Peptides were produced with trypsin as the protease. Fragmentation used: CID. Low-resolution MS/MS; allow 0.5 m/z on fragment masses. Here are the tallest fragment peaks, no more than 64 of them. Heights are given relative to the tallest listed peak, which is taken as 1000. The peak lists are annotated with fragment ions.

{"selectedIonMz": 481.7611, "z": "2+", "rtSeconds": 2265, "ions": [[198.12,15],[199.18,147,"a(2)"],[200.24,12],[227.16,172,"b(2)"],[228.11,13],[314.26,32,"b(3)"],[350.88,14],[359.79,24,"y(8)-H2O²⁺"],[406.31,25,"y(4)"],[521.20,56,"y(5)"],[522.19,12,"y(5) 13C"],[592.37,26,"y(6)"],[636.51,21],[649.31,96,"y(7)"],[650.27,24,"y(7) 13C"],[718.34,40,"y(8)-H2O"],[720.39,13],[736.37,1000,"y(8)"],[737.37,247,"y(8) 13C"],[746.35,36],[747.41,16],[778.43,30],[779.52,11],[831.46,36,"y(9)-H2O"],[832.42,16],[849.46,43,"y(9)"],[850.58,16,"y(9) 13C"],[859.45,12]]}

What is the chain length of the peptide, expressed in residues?
10 amino acid residues.

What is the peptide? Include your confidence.
ILSGADTTGK, 0.99

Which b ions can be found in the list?
b2 and b3.

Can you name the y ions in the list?
y4, y5, y6, y7, y8 and y9.

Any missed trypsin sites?
Count: 0.